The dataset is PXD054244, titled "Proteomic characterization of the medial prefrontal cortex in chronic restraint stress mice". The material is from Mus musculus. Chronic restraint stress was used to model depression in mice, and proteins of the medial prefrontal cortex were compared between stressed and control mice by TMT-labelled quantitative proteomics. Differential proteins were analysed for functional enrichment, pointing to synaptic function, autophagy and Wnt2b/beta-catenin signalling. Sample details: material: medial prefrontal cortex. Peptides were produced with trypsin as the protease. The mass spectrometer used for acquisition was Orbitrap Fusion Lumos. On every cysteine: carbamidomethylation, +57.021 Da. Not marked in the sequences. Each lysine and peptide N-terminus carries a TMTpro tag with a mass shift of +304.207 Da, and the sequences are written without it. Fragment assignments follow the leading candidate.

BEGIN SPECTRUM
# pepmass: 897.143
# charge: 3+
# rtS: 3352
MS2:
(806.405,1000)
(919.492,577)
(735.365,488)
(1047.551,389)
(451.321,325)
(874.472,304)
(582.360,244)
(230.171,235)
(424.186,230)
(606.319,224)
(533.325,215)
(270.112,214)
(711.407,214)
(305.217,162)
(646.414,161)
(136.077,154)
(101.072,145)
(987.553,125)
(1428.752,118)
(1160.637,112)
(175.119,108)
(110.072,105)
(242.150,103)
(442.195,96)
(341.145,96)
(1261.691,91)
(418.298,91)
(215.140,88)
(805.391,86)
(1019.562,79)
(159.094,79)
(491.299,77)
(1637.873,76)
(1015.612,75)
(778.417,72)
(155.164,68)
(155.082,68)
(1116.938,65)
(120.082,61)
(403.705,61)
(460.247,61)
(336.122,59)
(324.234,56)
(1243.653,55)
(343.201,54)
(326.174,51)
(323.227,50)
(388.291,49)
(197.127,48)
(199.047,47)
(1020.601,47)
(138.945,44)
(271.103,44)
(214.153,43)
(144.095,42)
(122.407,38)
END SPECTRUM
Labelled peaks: 451.321 y1 +K, 582.360 y2 +M, 711.407 y3 +E, 874.472 y4 +Y, 987.553 y5 +L, 1428.752 y10, 491.299 b1 +W, 606.319 b2 +D, 735.365 b3 +E, 806.405 b4 +A, 919.492 b5 +L, 1047.551 b6 +Q, 1160.637 b7 +L, 1261.691 b8 +T, 1243.653 b8-H2O, 155.082 internal-PG, 215.140 internal-LT, 242.150 internal-LQ, 270.112 internal-PGD, 341.145 internal-PGDA, 343.201 internal-QLT, 442.195 internal-PGDAT, 101.072 Imm-Q, 136.077 Imm-Y, 159.094 Imm-W, 305.217 cleaved tag
Candidate peptides:
1. WDEALQLTPGDATLYEMK	very high
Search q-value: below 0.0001
Source protein: Tetratricopeptide repeat protein 33 (Ttc33, Q9D6K7)
Location: 82-99
Species: Mus musculus